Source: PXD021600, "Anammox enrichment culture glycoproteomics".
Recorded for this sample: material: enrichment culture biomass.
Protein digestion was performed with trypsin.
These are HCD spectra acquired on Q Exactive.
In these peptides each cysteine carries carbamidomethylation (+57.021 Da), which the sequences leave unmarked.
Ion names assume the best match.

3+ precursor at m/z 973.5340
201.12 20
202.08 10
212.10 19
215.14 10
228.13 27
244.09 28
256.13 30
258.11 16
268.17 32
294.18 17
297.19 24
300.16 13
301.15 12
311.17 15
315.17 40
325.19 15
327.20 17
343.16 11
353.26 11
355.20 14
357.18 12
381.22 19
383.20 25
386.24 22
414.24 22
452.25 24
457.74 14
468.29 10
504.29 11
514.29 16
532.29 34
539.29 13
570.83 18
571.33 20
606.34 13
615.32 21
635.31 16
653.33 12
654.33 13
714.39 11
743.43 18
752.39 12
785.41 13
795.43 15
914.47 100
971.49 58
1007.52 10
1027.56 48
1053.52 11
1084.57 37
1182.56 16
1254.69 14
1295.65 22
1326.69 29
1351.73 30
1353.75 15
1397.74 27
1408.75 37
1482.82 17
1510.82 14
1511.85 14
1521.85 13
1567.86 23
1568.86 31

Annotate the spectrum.
294.18 y2 +FK | 452.25 y4 +SA | 615.32 y5 +Y | 714.39 y6 +V | 785.41 y7 +A | 971.49 y9 +GE | 1084.57 y10 +L | 1254.69 y12 +GL | 1351.73 y13 +P | 1408.75 y14 +G | 1521.85 y15 +L | 532.29 b4 | 315.17 b5++ +P | 914.47 b8 +LGD | 457.74 b8++ | 1027.56 b9 +I | 514.29 b9++ | 570.83 b10++ +L | 606.34 b11++ +A | 1326.69 b12 +D | 1397.74 b13 +A | 1510.82 b14 +L | 1567.86 b15 +G | 504.29 a4 | 212.10 internal GPG | 258.11 internal ADA | 268.17 internal PLG | 300.16 internal LAD | 325.19 internal LGPG | 357.18 internal DALG | 383.20 internal PLGD | 571.33 b10++ 13C | 1568.86 b15 13C

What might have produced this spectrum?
{"RDIFPLGDILADALGPGLLGEAVYSAFK": "98%"}

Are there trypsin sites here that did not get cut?
1, on the C-terminal side of R1.

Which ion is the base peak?
The peak at m/z 914.47 is b8: the first 8 residues (RDIFPLGD), charge 1+.

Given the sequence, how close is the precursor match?
Since the calculated m/z is 973.5269, the error works out to +7.3 ppm.

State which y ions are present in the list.
y2, y4, y5, y6, y7, y9, y10, y12, y13, y14 and y15.